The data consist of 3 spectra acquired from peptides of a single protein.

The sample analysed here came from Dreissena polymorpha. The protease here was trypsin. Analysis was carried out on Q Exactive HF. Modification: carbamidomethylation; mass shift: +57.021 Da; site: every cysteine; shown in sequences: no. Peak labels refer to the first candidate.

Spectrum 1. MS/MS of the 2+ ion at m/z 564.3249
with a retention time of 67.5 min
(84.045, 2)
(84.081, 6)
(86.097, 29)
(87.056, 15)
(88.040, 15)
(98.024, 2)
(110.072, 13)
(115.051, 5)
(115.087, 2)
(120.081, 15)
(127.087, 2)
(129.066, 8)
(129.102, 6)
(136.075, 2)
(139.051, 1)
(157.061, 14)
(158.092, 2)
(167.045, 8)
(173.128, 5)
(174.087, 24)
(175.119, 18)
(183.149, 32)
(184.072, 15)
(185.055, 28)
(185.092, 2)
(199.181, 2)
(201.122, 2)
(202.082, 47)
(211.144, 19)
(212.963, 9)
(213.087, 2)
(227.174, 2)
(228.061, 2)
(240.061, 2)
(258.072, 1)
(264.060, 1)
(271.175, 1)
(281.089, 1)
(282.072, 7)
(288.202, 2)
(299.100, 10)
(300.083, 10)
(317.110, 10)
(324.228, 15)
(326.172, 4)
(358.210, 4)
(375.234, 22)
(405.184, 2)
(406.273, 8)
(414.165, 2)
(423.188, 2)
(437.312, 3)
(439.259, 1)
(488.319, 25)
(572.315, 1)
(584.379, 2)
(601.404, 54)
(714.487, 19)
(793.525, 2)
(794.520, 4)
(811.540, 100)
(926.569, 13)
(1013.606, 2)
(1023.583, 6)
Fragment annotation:
y1 175.119
y2 288.202
y3 375.234
y4 488.319
y5 601.404
y6 714.487
y7 811.540
y7²⁺ 406.273
y8 926.569
y9 1013.606
b2 202.082
b3 317.110
b4 414.165
y1-NH3 158.092
y2-NH3 271.175
y3-NH3 358.210
y5-NH3 584.379
y7-H2O 793.525
y7-NH3 794.520
b2-H2O 184.072
b2-NH3 185.055
b3-H2O 299.100
b3-NH3 300.083
a1 87.056
a2 174.087
internal-IS-CO 173.128
internal-PI-CO 183.149
internal-DP-CO 185.092
internal-IL-CO 199.181
internal-IS 201.122
internal-PI 211.144
internal-DP 213.087
internal-IL 227.174
internal-PIL 324.228
internal-DPI 326.172
internal-PILI 437.312
internal-DPIL 439.259
imm(L/I) 86.097
imm(D) 88.040
Candidate: NSDPILISLR
Match probability: 0.99

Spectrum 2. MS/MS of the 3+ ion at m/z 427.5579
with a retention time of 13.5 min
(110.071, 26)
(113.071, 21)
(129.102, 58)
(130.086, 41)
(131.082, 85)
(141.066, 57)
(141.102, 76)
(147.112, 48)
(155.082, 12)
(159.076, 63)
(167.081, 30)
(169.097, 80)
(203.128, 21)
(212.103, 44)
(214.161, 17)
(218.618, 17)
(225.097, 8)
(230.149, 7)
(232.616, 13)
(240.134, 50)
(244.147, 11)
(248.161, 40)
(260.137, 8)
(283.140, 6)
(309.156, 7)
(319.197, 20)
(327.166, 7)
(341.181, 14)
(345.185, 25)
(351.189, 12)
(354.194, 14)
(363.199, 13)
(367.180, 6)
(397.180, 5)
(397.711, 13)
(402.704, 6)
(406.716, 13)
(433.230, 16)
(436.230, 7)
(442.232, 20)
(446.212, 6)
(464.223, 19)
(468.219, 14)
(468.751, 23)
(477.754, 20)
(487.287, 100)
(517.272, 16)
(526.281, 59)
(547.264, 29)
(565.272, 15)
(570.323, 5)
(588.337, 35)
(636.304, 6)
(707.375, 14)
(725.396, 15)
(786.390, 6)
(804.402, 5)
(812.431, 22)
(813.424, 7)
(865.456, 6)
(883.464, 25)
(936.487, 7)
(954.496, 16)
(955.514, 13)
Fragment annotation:
y1 147.112
y2 248.161
y3 319.197
y5 487.287
y5²⁺ 244.147
y6 588.337
y7 725.396
y7²⁺ 363.199
y8 812.431
y8²⁺ 406.716
y9 883.464
y9²⁺ 442.232
y10 954.496
y10²⁺ 477.754
y11²⁺ 526.281
y11³⁺ 351.189
b2 159.076
b4 327.166
y1-H2O 129.102
y1-NH3 130.086
y2-H2O 230.149
y6-H2O 570.323
y7-H2O 707.375
y7-H2O²⁺ 354.194
y8-H2O²⁺ 397.711
y9-H2O 865.456
y9-H2O²⁺ 433.230
y10-H2O 936.487
y10-H2O²⁺ 468.751
y11-H2O²⁺ 517.272
b2-H2O 141.066
b3-H2O 212.103
b4-H2O 309.156
a2 131.082
internal-AP-CO 141.102
internal-AP 169.097
internal-SH 225.097
internal-APA 240.134
internal-TPAA 341.181
internal-ASHT 397.180
internal-PAASH 464.223
internal-PAASHT 565.272
imm(H) 110.071
Candidate: ASAPAASHTPAATK
Match probability: 0.99

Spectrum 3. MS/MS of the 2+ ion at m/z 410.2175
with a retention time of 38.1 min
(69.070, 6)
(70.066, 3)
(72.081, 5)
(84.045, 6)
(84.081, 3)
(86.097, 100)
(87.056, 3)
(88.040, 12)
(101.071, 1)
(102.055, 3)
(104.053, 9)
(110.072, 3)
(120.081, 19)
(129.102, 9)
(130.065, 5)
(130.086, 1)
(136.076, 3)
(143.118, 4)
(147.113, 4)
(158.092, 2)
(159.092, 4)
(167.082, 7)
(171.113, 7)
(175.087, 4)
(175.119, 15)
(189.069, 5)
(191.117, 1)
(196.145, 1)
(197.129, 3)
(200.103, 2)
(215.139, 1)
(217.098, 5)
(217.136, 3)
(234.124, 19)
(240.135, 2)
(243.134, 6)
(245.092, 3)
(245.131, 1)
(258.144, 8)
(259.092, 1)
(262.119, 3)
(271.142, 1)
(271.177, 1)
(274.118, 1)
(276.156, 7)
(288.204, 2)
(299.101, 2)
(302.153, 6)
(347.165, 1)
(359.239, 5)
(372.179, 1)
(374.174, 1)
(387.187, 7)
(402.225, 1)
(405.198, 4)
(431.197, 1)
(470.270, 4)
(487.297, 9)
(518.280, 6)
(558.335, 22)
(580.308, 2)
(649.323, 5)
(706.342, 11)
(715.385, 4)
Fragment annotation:
y1 147.113
y2 276.156
y3 405.198
y4 518.280
y5 649.323
y6 706.342
b2 171.113
b3 302.153
y1-H2O 129.102
y1-NH3 130.086
y2-H2O 258.144
y3-H2O 387.187
a2 143.118
internal-GM 189.069
internal-LE-CO 215.139
internal-ML-CO 217.136
internal-LE 243.134
internal-ML 245.131
internal-EE 259.092
internal-LEE 372.179
internal-MLE 374.174
internal-GMLE 431.197
imm(E-H2O) 84.045
imm(K-NH3) 84.081
imm(L/I) 86.097
imm(E) 102.055
imm(M) 104.053
Candidate: IGMLEEK
Match probability: 0.99

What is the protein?
Coronin (DPMN_178952, A0A9D4EDQ1).

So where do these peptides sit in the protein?
NSDPILISLR (383-392), ASAPAASHTPAATK (451-464), IGMLEEK (526-532).

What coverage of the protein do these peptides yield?
Covered residues: 31/561 (6%).